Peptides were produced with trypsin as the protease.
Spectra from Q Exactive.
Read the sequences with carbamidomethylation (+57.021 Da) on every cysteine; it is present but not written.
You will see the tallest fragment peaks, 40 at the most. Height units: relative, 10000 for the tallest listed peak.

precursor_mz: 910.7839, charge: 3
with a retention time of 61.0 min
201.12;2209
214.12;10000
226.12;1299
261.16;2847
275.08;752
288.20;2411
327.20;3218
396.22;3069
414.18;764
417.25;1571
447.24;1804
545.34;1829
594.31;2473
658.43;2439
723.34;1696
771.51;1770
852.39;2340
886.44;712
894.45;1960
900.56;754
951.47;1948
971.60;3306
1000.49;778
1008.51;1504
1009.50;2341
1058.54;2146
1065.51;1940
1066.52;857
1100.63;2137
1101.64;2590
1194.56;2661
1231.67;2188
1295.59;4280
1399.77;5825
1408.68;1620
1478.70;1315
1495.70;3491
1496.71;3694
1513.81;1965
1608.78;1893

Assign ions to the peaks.
288.20 is y_2+ +IR, 417.25 is y_3+ +E, 545.34 is y_4+ +K, 658.43 is y_5+ +L, 771.51 is y_6+ +I, 900.56 is y_7+ +E, 971.60 is y_8+ +A, 1100.63 is y_9+ +E, 1231.67 is y_10+ +M, 1399.77 is y_12+ +PA, 1513.81 is y_13+ +N, 894.45 is y_15++ +CN, 1008.51 is y_17++ +DI, 414.18 is internal-NPAM, 1101.64 is y_9+ M+1

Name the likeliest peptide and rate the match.
GVEGSWVDICNNPAMEAEILKEIR (99%)

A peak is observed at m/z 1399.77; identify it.
Peak at m/z 1399.77, assigned y_12+: the last 12 residues (PAMEAEILKEIR), charge 1+.